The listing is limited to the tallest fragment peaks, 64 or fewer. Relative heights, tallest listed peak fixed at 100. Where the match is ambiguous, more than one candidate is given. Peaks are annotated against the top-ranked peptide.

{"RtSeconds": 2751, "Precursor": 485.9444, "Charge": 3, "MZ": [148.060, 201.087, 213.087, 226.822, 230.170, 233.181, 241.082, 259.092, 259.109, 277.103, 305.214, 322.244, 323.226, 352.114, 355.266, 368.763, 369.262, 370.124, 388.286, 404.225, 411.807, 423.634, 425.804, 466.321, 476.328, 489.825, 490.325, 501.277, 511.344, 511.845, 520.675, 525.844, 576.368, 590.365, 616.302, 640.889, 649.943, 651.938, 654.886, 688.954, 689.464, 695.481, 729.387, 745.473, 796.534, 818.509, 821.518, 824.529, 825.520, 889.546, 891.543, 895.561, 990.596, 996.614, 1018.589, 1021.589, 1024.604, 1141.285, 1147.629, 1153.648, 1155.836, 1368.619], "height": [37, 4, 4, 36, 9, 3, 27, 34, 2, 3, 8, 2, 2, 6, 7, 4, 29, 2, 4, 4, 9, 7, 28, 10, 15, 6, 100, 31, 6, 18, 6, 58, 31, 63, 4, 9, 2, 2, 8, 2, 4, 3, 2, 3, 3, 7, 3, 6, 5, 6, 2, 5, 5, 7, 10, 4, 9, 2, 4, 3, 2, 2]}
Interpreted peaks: y1 +E (148.06), y2 +E (277.10), b1(2+) +[TMTpro]-K[TMTpro] (369.26), b2(2+) +L (425.80), b3(2+) +E (490.33), b4(2+) +A (525.84), b5(2+) +E (590.37), b6(2+) +E (654.89), y2-H2O (259.09), internal EA (201.09), cleaved tag (305.21)
Candidates, best first:
* [TMTpro]-K[TMTpro]LEAEEE 0.50
* [TMTpro]-K[TMTpro]IEAEEE 0.50
The I/L forms fit the peaks equally well.
Neutral mass: 1454.811 Da

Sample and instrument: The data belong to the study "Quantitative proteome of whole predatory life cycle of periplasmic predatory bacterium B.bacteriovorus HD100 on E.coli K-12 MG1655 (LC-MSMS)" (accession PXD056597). Material from Bdellovibrio bacteriovorus HD100 was analysed. The sample: strain: HD100 and K-12 MG1655; material: cell pellet; genotype: wild type; medium: Ca/HEPES buffer. The digest was prepared with trypsin. Data were collected on Orbitrap Fusion Lumos.